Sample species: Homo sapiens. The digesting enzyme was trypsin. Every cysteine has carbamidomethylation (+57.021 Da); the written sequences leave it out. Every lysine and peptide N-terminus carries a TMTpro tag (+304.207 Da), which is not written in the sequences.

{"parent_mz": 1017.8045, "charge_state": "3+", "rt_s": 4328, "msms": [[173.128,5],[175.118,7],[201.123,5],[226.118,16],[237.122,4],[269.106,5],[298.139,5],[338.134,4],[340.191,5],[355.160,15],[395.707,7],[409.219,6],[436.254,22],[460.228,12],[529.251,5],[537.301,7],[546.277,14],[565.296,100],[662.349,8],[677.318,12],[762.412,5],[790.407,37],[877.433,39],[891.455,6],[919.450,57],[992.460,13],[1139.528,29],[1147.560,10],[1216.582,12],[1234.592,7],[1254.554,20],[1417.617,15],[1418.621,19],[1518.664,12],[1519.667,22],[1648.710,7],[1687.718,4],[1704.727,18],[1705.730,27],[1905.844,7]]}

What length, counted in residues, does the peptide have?
Its length is 23 residues.

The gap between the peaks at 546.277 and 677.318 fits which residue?
Gap of 131.041 observed, consistent with residue mass 131.040 for methionine (M).

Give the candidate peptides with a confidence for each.
MEPQEVESLGETYDFDSIMHYAR
How sure: very high

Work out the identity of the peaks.
y1 175.118
y3 409.219
y4 546.277
y5 677.318
y6^2 395.707
y7 877.433
y8 992.460
y9 1139.528
y10 1254.554
y11 1417.617
y12 1518.664
y14 1704.727
b1 436.254
b2 565.296
b3 662.349
b4 790.407
b5 919.450
b7 1147.560
b8 1234.592
y4-17 529.251
b8-18 1216.582
a2 537.301
a4 762.412
a5 891.455
int(SL-28) 173.128
int(SL) 201.123
int(PQ) 226.118
int(MH) 269.106
int(EPQ) 355.160
y11 iso1 1418.621
y14 iso1 1705.730

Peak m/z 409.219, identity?
Identity of m/z 409.219: y3 - the last 3 residues (YAR), charge 1+.